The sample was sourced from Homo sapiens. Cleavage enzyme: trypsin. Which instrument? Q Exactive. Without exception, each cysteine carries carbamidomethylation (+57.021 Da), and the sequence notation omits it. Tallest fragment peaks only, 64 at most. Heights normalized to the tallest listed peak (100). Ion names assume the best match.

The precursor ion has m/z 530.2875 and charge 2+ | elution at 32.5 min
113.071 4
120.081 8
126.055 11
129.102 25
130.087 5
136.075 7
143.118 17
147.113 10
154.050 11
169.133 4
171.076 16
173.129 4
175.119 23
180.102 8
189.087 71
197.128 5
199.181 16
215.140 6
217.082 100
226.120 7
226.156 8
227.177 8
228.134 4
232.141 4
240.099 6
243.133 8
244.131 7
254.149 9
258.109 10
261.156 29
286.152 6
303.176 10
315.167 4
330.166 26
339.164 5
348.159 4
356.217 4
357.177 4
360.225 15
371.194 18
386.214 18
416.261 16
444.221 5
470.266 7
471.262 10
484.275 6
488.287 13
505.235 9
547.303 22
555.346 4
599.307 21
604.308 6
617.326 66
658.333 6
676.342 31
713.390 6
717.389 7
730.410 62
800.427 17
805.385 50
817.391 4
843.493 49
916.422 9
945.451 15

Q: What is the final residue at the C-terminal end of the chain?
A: It is lysine (K).

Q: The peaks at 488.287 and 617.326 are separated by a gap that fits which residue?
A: Observed difference: 129.039. Matching residue: glutamate (E). Residue mass: 129.043.

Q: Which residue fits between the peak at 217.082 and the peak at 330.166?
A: gap=113.084; residue=leucine or isoleucine (L/I); residue mass=113.084

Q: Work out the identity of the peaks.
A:
- 147.113: y1+ +K
- 261.156: y2+ +N
- 360.225: y3+ +V
- 488.287: y4+ +Q
- 617.326: y5+ +E
- 730.410: y6+ +I
- 843.493: y7+ +L
- 217.082: b2+ +SE
- 330.166: b3+ +L
- 129.102: y1-H2O+
- 130.087: y1-NH3+
- 244.131: y2-NH3+
- 713.390: y6-NH3+
- 189.087: a2+
- 199.181: internal-LI-CO
- 215.140: internal-EL-CO
- 227.177: internal-LI
- 228.134: internal-QV
- 240.099: internal-EQ-H2O
- 243.133: internal-EL
- 258.109: internal-EQ
- 339.164: internal-EQV-H2O
- 356.217: internal-ELI
- 357.177: internal-EQV
- 371.194: internal-IEQ
- 484.275: internal-LIEQ

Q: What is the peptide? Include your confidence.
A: SELIEQVNK 99%

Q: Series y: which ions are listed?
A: y1, y2, y3, y4, y5, y6 and y7.

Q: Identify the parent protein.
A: Tubulointerstitial nephritis antigen (TINAG, Q9UJW2), residues 158 to 166.

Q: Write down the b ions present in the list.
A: b2 and b3.

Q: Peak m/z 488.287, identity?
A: The ion y4+ accounts for m/z 488.287: the last 4 residues (QVNK), charge 1+.